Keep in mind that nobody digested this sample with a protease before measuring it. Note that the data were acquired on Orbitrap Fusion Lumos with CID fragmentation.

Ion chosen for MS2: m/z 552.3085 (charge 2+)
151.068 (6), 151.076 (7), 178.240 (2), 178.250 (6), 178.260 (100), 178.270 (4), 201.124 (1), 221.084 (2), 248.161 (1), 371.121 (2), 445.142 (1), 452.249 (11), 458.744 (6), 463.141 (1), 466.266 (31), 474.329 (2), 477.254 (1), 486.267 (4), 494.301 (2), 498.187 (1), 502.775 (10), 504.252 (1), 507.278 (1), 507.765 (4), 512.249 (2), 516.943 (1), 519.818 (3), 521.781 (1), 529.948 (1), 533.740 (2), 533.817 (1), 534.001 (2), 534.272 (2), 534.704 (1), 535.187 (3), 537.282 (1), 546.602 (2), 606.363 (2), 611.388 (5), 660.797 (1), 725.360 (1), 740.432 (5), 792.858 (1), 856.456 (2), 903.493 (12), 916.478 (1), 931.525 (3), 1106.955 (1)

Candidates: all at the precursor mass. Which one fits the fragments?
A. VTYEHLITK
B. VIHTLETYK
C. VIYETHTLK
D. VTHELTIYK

Option A.

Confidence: firm
Fragment matches: 201.124 b2; 248.161 y2; 452.249 y7++; 474.329 y4; 502.775 y8++; 611.388 y5; 725.360 b6-H2O; 740.432 y6; 856.456 b7; 903.493 y7